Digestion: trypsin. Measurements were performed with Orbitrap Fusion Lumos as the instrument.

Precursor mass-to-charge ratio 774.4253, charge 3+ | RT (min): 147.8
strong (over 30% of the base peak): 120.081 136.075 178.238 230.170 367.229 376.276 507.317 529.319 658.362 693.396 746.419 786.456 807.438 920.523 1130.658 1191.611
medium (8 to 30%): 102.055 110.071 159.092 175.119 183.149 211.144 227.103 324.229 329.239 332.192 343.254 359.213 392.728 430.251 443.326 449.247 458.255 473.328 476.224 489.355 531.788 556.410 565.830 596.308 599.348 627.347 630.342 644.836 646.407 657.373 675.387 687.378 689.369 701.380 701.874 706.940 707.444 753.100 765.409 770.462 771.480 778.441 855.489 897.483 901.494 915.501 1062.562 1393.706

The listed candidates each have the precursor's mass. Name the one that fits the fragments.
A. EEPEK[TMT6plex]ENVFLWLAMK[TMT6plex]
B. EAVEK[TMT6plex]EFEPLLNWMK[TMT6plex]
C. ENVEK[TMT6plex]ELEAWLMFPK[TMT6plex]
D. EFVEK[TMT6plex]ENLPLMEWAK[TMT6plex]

Which one? B, EAVEK[TMT6plex]EFEPLLNWMK[TMT6plex]. For the b and y ions, the match counts are 2 for A, 16 for B, 2 for C and 2 for D.

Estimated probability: 0.99
Labelled peaks: 376.276 y1; 507.317 y2; 693.396 y3; 807.438 y4; 920.523 y5; 1130.658 y7; 565.830 y7^2+; 786.456 b5; 915.501 b6; 458.255 b6^2+; 1062.562 b7; 531.788 b7^2+; 1191.611 b8; 596.308 b8^2+; 644.836 b9^2+; 701.380 b10^2+; 675.387 y3-18; 897.483 b6-18; 449.247 b6-18^2+; 102.055 a1; 183.149 int. PL-28; 211.144 int. PL; 227.103 int. EP; 324.229 int. PLL; 120.081 imm. F; 159.092 imm. W; 230.170 tag ion